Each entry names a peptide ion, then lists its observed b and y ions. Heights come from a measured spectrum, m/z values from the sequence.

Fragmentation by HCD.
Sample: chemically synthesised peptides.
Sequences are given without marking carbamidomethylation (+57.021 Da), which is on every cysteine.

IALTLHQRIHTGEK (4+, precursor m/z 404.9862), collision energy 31
(147.11 110) y1+
(185.13 250) b2+
(333.18 80) y3+
(369.20 130) y9+++
(406.89 70) y10+++
(420.74 40) y7++
(434.22 130) y4+
(440.58 160) y11+++
(478.27 210) y12+++
(484.77 170) y8++
(501.95 120) y13+++
(553.30 549) y9++
(571.28 50) y5+
(609.84 400) y10++
(660.36 999) y11++
(716.90 100) y12++
(968.53 60) y8+
(1105.59 20) y9+

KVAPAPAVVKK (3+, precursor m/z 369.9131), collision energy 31
(147.11 198) y1+
(198.63 10) b4++
(228.17 281) b2+
(234.15 21) b5++
(237.18 31) y4++
(275.21 406) y2+
(282.68 42) b6++
(299.21 604) b3+
(321.22 843) y6++
(356.74 10) y7++
(374.28 333) y3+
(396.26 344) b4+
(405.27 156) y8++
(440.78 42) y9++
(467.30 999) b5+
(473.34 447) y4+
(544.38 583) y5+
(635.39 125) b7+
(641.43 541) y6+
(712.47 62) y7+
(809.52 42) y8+

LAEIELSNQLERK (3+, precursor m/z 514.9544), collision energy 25
(185.13 240) b2+
(303.21 20) y2+
(314.17 80) b3+
(432.26 10) y3+
(437.74 40) y7++
(494.28 90) y8++
(545.34 10) y4+
(558.80 210) y9++
(615.35 310) y10++
(679.87 999) y11++
(715.39 669) y12++
(874.47 30) y7+
(987.56 20) y8+
(1116.60 10) y9+

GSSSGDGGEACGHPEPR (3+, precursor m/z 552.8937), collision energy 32
(145.06 160) b2+
(175.12 20) y1+
(232.09 10) b3+
(272.17 480) y2+
(346.68 10) y6++
(401.21 40) y3+
(426.69 40) y7++
(462.21 170) y8++
(498.27 689) y4+
(526.73 60) y9++
(555.24 220) y10++
(583.75 649) y11++
(635.33 80) y5+
(641.27 659) y12++
(669.78 999) y13++
(692.35 130) y6+
(713.29 470) y14++
(756.81 180) y15++
(852.38 150) y7+
(923.42 140) y8+
(1109.48 10) y10+

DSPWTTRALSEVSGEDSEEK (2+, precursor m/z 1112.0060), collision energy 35
(147.11 729) y1+
(276.16 779) y2+
(405.20 290) y3+
(492.23 999) y4+
(607.26 450) y5+
(793.32 460) y7+
(844.39 130) b7+
(880.35 629) y8+
(915.43 160) b8+
(979.42 220) y9+
(1010.98 539) y18++
(1028.52 280) b9+
(1054.49 889) y19++
(1115.55 130) b10+
(1244.59 559) b11+
(1343.66 300) b12+

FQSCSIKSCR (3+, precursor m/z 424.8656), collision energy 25
(275.64 10) y4++
(276.13 90) b2+
(375.70 30) y6++
(422.18 70) y3+
(455.72 50) y7++
(499.23 999) y8++
(550.28 80) y4+
(563.26 270) y9++
(663.36 20) y5+
(750.39 30) y6+

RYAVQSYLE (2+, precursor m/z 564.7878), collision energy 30
(148.06 450) y1+
(261.14 490) y2+
(309.67 80) b5++
(353.19 130) b6++
(391.21 60) b3+
(490.28 180) b4+
(618.34 240) b5+
(705.37 539) b6+
(868.43 999) b7+
(981.52 270) b8+

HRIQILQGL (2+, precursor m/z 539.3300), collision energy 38
(132.10 400) y1+
(189.12 230) y2+
(268.16 999) b4++
(294.17 190) b2+
(317.18 50) y3+
(324.70 579) b5++
(381.24 140) b6++
(407.25 80) b3+
(445.27 50) b7++
(473.78 20) b8++
(535.31 909) b4+
(648.39 979) b5+
(761.48 649) b6+
(889.54 150) b7+
(940.59 40) y8+
(946.56 70) b8+